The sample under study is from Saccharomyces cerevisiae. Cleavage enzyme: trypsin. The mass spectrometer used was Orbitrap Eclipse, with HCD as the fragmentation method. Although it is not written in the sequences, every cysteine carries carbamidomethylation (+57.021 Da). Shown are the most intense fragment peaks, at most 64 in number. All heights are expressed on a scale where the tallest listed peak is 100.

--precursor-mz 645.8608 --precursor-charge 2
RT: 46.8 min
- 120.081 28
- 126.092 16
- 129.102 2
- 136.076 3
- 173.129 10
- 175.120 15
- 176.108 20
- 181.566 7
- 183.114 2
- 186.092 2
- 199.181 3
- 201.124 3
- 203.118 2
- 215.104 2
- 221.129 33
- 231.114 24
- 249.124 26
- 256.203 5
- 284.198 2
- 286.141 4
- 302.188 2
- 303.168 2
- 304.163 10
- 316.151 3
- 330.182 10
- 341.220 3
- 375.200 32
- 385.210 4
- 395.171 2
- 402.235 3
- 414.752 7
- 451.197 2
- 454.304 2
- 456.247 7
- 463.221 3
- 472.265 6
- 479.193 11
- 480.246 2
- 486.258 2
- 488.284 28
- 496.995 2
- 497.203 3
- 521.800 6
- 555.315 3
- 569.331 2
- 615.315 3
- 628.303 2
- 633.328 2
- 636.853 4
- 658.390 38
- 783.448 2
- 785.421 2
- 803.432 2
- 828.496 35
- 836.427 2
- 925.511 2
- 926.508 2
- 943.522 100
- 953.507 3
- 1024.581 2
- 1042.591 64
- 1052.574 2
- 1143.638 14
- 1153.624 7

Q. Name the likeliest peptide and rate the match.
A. {"FTVDK(ac)K(ac)IAER": "fairly high"}

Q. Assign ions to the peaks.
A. y1 = 175.120 | y2 = 304.163 | y3 = 375.200 | y4 = 488.284 | y5 = 658.390 | y6 = 828.496 | y6++ = 414.752 | y7 = 943.522 | y7++ = 472.265 | y8 = 1042.591 | y8++ = 521.800 | y9 = 1143.638 | b2 = 249.124 | b4 = 463.221 | b5 = 633.328 | b6 = 803.432 | y7-H2O = 925.511 | y8-H2O = 1024.581 | b2-H2O = 231.114 | b3-H2O = 330.182 | b5-H2O = 615.315 | b6-H2O = 785.421 | a2 = 221.129 | prec-H2O++ = 636.853 | internal-TV-CO = 173.129 | internal-TV-H2O = 183.114 | internal-TV = 201.124 | internal-VD = 215.104 | internal-K(ac)I-CO = 256.203 | internal-K(ac)I = 284.198 | internal-DK(ac) = 286.141 | internal-TVD = 316.151 | internal-K(ac)K(ac) = 341.220 | internal-VDK(ac) = 385.210 | internal-K(ac)K(ac)I = 454.304 | internal-DK(ac)K(ac) = 456.247 | internal-TVDK(ac) = 486.258 | internal-VDK(ac)K(ac) = 555.315 | internal-DK(ac)K(ac)I = 569.331 | Imm-F = 120.081 | Imm-K(ac)-NH3 = 126.092 | y7-H2O isotope = 926.508

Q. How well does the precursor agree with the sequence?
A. Error in ppm: +7.0 (calculated m/z 645.8563).